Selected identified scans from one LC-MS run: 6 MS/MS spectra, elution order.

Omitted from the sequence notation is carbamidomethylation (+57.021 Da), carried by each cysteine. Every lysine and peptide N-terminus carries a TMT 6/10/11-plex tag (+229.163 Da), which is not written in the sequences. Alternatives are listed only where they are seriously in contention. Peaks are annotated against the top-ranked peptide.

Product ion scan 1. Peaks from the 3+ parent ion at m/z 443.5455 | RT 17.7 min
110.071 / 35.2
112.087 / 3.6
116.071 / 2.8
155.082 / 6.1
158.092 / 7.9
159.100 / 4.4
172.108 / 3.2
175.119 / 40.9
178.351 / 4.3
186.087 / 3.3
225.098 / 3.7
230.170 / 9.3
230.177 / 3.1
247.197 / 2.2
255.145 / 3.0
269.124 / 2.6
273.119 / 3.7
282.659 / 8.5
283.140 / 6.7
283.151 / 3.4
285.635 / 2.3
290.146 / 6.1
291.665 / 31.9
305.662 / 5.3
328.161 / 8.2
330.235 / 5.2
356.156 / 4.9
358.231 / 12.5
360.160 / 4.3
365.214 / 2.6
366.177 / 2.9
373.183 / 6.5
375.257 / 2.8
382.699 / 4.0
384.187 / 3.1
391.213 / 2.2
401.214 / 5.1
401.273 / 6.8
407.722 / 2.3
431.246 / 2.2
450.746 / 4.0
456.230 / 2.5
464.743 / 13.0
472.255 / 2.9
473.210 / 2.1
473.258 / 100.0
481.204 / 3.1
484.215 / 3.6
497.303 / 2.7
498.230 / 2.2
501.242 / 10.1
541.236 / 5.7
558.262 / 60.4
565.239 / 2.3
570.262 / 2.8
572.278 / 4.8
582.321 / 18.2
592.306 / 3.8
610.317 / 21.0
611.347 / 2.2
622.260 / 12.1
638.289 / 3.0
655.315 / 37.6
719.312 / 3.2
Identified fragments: 175.119 [y1 +R] | 290.146 [y2 +D] | 565.239 [y4 +QM[+15.9949]] | 622.260 [y5 +G] | 719.312 [y6 +P] | 360.160 [y6 2+] | 358.231 [b1 +Q] | 473.258 [b2 +D] | 610.317 [b3 +H] | 305.662 [b3 2+] | 382.699 [b5 2+ +PG] | 158.092 [y1-NH3] | 273.119 [y2-NH3] | 373.183 [y3-CH4SO] | 501.242 [y4-CH4SO] | 558.262 [y5-CH4SO] | 655.315 [y6-CH4SO] | 328.161 [y6-CH4SO 2+] | 456.230 [b2-NH3] | 592.306 [b3-H2O] | 330.235 [a1] | 582.321 [a3] | 155.082 [int(PG)] | 186.087 [int(GQ)] | 283.140 [int(PGQ)] | 110.071 [H immonium] | 112.087 [R-NH3 immonium] | 230.170 [tag ion]
Likeliest peptide: QDHPGQM[+15.9949]DR (99%)
Mods: oxidation on M7 | Calculated mass: 1327.6142 Da | Protein match: E3 ubiquitin-protein ligase RNF213 (RNF213, Q63HN8) | Position in protein: 4318-4326

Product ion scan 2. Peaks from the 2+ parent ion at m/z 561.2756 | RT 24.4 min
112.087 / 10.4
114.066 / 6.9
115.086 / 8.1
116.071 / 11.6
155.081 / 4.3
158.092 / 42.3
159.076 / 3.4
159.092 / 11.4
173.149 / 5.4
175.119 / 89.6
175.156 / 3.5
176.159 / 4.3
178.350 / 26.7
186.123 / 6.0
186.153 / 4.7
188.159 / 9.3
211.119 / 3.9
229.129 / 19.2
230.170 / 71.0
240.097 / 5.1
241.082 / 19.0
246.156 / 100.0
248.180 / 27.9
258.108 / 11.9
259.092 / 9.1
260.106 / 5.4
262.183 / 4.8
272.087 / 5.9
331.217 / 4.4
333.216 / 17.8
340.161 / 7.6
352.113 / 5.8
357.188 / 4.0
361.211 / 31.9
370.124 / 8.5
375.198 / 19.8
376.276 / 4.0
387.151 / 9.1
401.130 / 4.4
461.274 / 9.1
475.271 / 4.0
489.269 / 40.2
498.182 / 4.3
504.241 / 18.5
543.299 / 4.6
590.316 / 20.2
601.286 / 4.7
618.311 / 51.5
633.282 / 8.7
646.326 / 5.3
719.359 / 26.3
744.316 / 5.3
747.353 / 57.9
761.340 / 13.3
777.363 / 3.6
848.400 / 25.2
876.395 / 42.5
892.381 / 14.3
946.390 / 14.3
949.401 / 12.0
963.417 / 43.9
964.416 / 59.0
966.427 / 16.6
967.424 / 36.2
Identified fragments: 175.119 [y1 +R] | 246.156 [y2 +A] | 375.198 [y3 +E] | 504.241 [y4 +E] | 633.282 [y5 +E] | 761.340 [y6 +Q] | 361.211 [b1 +M] | 489.269 [b2 +Q] | 618.311 [b3 +E] | 747.353 [b4 +E] | 876.395 [b5 +E] | 158.092 [y1-NH3] | 229.129 [y2-NH3] | 357.188 [y3-H2O] | 744.316 [y6-NH3] | 601.286 [b3-NH3] | 333.216 [a1] | 461.274 [a2] | 590.316 [a3] | 719.359 [a4] | 848.400 [a5] | 240.097 [int(QE-H2O)] | 241.082 [int(EE-H2O)] | 258.108 [int(QE)] | 259.092 [int(EE)] | 387.151 [int(QEE)] | 112.087 [R-NH3 immonium] | 230.170 [tag ion]
Likeliest peptide: MQEEEAR (99%)
Mods: only the fixed ones | Calculated mass: 1120.5386 Da

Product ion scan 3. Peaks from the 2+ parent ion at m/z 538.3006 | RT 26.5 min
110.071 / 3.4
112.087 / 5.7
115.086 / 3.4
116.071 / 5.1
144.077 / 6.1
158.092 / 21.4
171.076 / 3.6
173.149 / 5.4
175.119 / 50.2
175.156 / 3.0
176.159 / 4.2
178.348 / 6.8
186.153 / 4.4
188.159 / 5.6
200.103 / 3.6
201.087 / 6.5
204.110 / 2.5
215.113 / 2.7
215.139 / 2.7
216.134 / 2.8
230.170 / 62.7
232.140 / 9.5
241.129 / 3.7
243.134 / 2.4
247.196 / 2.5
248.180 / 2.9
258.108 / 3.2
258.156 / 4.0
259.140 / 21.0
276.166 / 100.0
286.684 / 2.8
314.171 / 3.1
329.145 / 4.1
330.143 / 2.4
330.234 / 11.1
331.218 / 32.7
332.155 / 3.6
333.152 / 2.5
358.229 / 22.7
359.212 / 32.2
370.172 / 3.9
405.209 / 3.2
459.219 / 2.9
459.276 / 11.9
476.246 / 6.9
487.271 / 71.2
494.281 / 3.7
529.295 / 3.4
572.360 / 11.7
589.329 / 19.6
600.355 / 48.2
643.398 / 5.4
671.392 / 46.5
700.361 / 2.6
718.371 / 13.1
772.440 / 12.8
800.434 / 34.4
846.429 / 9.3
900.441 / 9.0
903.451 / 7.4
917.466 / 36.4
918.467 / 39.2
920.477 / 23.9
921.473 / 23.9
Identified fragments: 175.119 [y1 +R] | 276.166 [y2 +T] | 405.209 [y3 +E] | 476.246 [y4 +A] | 589.329 [y5 +I] | 718.371 [y6 +E] | 358.229 [b1 +Q] | 487.271 [b2 +E] | 600.355 [b3 +I] | 671.392 [b4 +A] | 800.434 [b5 +E] | 158.092 [y1-NH3] | 258.156 [y2-H2O] | 259.140 [y2-NH3] | 459.219 [y4-NH3] | 700.361 [y6-H2O] | 330.234 [a1] | 459.276 [a2] | 572.360 [a3] | 643.398 [a4] | 772.440 [a5] | 529.295 [prec-H2O 2+] | 201.087 [int(AE)] | 215.139 [int(EI-CO)] | 243.134 [int(EI)] | 314.171 [int(EIA)] | 112.087 [R-NH3 immonium] | 230.170 [tag ion]
Likeliest peptide: QEIAETR (99%)
Mods: only the fixed ones | Calculated mass: 1074.5872 Da | Protein match: Neutrophil cytosol factor 4 (Ncf4, P97369) | Position in protein: 99-105

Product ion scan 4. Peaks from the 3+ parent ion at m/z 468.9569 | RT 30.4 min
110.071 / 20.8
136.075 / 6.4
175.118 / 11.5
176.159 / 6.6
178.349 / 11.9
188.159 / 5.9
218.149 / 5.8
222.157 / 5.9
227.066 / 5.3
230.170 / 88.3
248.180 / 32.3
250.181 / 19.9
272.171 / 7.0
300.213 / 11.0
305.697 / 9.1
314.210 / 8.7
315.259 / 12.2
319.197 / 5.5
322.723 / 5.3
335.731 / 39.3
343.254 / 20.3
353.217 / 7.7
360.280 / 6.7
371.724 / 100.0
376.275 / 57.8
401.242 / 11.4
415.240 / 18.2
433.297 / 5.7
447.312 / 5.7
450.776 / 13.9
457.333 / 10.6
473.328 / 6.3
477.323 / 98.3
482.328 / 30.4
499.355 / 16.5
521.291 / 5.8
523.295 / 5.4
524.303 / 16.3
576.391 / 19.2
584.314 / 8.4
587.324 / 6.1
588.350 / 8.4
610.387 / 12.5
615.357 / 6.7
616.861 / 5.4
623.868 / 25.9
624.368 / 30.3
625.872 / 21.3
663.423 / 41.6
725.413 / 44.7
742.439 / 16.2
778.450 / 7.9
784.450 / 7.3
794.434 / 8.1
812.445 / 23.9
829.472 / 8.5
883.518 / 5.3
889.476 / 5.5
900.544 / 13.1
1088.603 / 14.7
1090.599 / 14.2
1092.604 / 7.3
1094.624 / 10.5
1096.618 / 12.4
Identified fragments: 376.275 [y1 +K] | 477.323 [y2 +T] | 576.391 [y3 +V] | 663.423 [y4 +S] | 778.450 [y5 +D] | 343.254 [b1 +I] | 499.355 [b2 +R] | 250.181 [b2 2+] | 314.210 [b3 2+ +Q] | 742.439 [b4 +D] | 371.724 [b4 2+] | 829.472 [b5 +S] | 415.240 [b5 2+] | 889.476 [y6-NH3] | 523.295 [y7-NH3 2+] | 482.328 [b2-NH3] | 610.387 [b3-NH3] | 305.697 [b3-NH3 2+] | 725.413 [b4-NH3] | 812.445 [b5-NH3] | 315.259 [a1] | 230.170 [tag ion]
Likeliest peptide: IRQDSVTK (99%)
Mods: only the fixed ones | Calculated mass: 1403.8502 Da | Protein match: Heat shock factor protein 1 (HSF1, Q00613) | Position in protein: 132-139

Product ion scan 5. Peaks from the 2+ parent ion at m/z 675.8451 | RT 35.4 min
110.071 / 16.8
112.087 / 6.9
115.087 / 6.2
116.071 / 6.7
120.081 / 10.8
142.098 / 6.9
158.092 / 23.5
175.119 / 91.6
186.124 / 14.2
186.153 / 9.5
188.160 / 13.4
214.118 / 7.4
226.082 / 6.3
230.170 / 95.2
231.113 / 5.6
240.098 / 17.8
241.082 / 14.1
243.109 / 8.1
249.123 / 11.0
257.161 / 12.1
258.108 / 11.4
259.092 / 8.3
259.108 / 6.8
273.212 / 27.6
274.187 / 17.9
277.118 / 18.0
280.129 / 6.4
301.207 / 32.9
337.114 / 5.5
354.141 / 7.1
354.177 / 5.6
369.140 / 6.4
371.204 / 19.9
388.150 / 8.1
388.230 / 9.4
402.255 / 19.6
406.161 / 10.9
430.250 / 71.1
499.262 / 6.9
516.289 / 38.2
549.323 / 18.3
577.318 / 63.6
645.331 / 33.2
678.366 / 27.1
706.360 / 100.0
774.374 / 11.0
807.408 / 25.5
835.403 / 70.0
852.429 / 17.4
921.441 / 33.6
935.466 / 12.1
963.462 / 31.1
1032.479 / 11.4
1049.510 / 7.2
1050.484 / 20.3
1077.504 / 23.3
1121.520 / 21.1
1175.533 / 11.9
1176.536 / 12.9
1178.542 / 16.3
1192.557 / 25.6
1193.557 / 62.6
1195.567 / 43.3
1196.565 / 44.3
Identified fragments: 175.119 [y1 +R] | 274.187 [y2 +V] | 388.230 [y3 +N] | 516.289 [y4 +Q] | 645.331 [y5 +E] | 774.374 [y6 +E] | 921.441 [y7 +F] | 1050.484 [y8 +E] | 301.207 [b1 +A] | 430.250 [b2 +E] | 577.318 [b3 +F] | 706.360 [b4 +E] | 835.403 [b5 +E] | 963.462 [b6 +Q] | 1077.504 [b7 +N] | 158.092 [y1-NH3] | 257.161 [y2-NH3] | 371.204 [y3-NH3] | 499.262 [y4-NH3] | 1032.479 [y8-H2O] | 273.212 [a1] | 402.255 [a2] | 549.323 [a3] | 678.366 [a4] | 807.408 [a5] | 935.466 [a6] | 1049.510 [a7] | 186.124 [int(NV-CO)] | 214.118 [int(NV)] | 240.098 [int(EQ-H2O)] | 241.082 [int(EE-H2O)] | 243.109 [int(QN)] | 249.123 [int(EF-CO)] | 258.108 [int(EQ)] | 259.092 [int(EE)] | 259.108 [int(EF-H2O)] | 277.118 [int(EF)] | 388.150 [int(EFE-H2O)] | 406.161 [int(EFE)] | 112.087 [R-NH3 immonium] | 120.081 [F immonium] | 230.170 [tag ion]
Likeliest peptide: AEFEEQNVR (99%)
Mods: only the fixed ones | Calculated mass: 1349.6778 Da

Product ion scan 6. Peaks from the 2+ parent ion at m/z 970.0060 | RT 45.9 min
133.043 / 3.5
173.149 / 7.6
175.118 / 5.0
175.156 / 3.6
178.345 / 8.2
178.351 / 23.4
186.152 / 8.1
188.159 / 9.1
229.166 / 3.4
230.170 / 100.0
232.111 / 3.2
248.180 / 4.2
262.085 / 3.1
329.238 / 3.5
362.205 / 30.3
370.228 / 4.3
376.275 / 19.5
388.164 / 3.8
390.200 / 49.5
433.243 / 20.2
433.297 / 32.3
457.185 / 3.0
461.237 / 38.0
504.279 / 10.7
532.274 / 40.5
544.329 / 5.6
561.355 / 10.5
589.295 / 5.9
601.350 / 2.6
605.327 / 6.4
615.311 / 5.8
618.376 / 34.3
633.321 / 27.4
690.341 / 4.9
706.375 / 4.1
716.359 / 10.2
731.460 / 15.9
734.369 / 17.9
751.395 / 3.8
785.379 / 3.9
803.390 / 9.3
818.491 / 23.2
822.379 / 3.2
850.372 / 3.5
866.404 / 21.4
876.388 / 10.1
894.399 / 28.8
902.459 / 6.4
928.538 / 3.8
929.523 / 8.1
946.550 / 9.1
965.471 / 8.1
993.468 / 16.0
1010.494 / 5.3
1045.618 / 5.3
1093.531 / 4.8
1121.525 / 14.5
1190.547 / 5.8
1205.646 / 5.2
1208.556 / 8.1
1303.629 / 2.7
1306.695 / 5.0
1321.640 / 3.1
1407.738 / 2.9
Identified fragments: 376.275 [y1 +K] | 433.297 [y2 +G] | 561.355 [y3 +Q] | 618.376 [y4 +G] | 731.460 [y5 +L] | 818.491 [y6 +S] | 946.550 [y7 +Q] | 1045.618 [y8 +V] | 1205.646 [y9 +C] | 1306.695 [y10 +T] | 1407.738 [y11 +T] | 390.200 [b1 +C] | 461.237 [b2 +A] | 532.274 [b3 +A] | 633.321 [b4 +T] | 734.369 [b5 +T] | 894.399 [b6 +C] | 993.468 [b7 +V] | 1121.525 [b8 +Q] | 1208.556 [b9 +S] | 1321.640 [b10 +L] | 544.329 [y3-NH3] | 601.350 [y4-NH3] | 928.538 [y7-H2O] | 929.523 [y7-NH3] | 615.311 [b4-H2O] | 716.359 [b5-H2O] | 876.388 [b6-H2O] | 1190.547 [b9-H2O] | 1303.629 [b10-H2O] | 362.205 [a1] | 433.243 [a2] | 504.279 [a3] | 605.327 [a4] | 706.375 [a5] | 866.404 [a6] | 965.471 [a7] | 1093.531 [a8] | 262.085 [int(TC)] | 388.164 [int(CVQ)] | 133.043 [C(cam) immonium] | 230.170 [tag ion]
Likeliest peptide: CAATTCVQSLGQGK (99%)
Mods: only the fixed ones | Calculated mass: 1938.0069 Da

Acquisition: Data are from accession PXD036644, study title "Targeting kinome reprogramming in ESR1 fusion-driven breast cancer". The study covers Homo sapiens and Mus musculus. The enzyme used for digestion was trypsin. Fragmentation by HCD; spectra measured on LTQ Orbitrap.